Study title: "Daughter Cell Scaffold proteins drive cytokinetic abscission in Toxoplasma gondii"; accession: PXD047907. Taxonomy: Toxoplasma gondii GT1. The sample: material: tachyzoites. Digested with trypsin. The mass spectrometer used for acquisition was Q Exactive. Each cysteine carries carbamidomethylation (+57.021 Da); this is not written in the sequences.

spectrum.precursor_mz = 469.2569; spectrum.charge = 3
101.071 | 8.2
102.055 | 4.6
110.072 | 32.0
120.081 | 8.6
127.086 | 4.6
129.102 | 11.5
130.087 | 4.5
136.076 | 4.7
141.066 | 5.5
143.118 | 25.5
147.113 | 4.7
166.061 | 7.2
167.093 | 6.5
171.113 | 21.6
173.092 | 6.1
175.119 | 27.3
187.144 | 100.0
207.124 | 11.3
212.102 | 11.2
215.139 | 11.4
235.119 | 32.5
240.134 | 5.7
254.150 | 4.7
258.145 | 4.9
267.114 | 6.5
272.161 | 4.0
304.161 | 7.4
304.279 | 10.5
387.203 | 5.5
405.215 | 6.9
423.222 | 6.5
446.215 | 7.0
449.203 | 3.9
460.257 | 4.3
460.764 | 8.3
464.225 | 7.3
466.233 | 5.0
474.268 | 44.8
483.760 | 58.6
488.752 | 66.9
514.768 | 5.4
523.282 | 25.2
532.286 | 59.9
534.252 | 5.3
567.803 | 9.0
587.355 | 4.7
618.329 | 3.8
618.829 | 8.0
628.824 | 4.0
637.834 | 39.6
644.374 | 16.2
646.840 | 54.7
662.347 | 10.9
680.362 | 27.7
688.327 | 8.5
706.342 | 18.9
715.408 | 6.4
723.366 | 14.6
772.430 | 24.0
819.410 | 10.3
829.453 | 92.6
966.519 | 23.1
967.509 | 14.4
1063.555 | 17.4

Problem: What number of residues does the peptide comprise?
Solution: 15 residues in total.

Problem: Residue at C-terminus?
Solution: It is arginine (R).

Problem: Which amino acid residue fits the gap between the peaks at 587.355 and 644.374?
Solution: The gap equals 57.019 and corresponds to glycine (G), which has a residue mass of 57.021.

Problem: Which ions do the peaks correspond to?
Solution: {"175.119": "y_1", "304.161": "y_2", "474.268": "y_4", "587.355": "y_5", "644.374": "y_6", "715.408": "y_7", "772.430": "y_8", "829.453": "y_9", "966.519": "y_10", "483.760": "y_10^2", "532.286": "y_11^2", "567.803": "y_12^2", "618.329": "y_13^2", "646.840": "y_14^2", "171.113": "b_2", "272.161": "b_3", "819.410": "b_10", "523.282": "y_11-H2O^2", "637.834": "y_14-H2O^2", "254.150": "b_3-H2O", "143.118": "a_2", "173.092": "int TA", "207.124": "int PH-CO", "235.119": "int PH", "102.055": "immonium E", "110.072": "immonium H"}

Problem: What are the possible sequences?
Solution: LGTAPHGGAGIGLER (0.99)

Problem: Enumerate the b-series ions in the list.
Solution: b2, b3 and b10.

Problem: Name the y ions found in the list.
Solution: y1, y2, y4, y5, y6, y7, y8, y9, y10, y11, y12, y13 and y14.

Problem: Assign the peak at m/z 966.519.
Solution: The peak at m/z 966.519 belongs to y_10, i.e. the last 10 residues (HGGAGIGLER), charge 1+.

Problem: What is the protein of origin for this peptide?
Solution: aspartate--tRNA ligase (TGGT1_202530, S7WAH7), residues 733 to 747.